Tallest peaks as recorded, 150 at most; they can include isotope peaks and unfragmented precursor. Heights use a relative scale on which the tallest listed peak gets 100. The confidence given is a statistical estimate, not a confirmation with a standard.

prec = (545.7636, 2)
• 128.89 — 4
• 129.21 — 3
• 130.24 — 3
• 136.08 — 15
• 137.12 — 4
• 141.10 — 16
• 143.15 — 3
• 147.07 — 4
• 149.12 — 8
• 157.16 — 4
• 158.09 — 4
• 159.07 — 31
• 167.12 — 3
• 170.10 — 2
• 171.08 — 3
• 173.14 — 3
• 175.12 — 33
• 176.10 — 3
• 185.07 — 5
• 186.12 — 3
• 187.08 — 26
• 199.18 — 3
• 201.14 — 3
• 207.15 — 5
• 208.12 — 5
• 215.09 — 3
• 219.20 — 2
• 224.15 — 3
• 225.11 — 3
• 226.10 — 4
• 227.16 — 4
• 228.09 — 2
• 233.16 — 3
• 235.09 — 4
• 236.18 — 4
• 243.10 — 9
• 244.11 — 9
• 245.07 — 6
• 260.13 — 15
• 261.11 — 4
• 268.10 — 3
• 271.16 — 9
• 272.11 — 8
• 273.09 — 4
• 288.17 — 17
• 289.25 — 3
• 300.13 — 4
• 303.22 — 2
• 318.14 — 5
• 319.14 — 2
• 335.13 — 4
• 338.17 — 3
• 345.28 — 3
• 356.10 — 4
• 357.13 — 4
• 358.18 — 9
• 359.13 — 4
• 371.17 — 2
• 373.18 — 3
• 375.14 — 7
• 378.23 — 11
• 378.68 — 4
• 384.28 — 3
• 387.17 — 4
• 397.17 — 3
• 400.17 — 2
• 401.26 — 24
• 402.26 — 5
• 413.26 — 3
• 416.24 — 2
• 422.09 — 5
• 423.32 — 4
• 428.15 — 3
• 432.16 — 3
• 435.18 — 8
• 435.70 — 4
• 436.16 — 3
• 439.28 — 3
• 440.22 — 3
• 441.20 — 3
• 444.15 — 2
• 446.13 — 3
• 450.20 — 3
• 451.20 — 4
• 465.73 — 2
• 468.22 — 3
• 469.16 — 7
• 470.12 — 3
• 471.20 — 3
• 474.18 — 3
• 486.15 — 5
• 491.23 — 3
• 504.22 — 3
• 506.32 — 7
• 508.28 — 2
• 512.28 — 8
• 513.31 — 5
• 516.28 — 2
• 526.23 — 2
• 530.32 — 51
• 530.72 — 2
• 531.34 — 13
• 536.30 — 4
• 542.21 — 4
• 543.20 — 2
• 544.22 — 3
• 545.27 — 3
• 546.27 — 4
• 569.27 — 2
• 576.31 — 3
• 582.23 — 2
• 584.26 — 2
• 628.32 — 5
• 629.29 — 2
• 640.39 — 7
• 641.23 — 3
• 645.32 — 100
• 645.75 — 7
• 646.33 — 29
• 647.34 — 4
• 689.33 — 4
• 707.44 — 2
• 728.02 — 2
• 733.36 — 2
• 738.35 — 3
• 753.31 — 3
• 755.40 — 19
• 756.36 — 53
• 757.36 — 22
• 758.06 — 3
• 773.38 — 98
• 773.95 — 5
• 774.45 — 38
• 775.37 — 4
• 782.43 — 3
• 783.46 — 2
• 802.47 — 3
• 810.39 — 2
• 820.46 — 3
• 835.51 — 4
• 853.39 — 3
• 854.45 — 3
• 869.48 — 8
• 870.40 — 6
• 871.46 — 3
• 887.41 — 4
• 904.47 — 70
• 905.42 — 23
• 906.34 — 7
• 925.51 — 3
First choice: GEMQDELLR, firm
Modifications: none; Chemical formula: C44H75N13O17S; Precursor mass error: +0.2 ppm; Share of listed intensity explained: 51%; Cleavages seen: 7 of 8; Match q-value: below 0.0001; Species: Trichodesmium erythraeum; Observed mass: 1089.513 Da
Assigned peaks: a2 159.07 | y1 175.12 | b2 187.08 | y2-NH3 271.16 | y2 288.17 | b3-H2O 300.13 | b3 318.14 | y6-H2O^2 378.23 | y3 401.26 | y3 isotope 402.26 | b4-H2O 428.15 | b4 446.13 | y4-H2O 512.28 | y4 530.32 | y5 645.32 | y6-H2O 755.40 | y6-NH3 756.36 | y6-NH3 isotope 757.36 | y6 773.38 | y7 904.47 | y7 isotope 905.42

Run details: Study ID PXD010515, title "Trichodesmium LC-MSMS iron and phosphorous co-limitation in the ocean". The sample is from Trichodesmium erythraeum IMS101. Conditions of this sample: strain: IMS101. Proteolytic enzyme: trypsin. Data acquired on Orbitrap Fusion. Fragment tolerance: 0.5 m/z.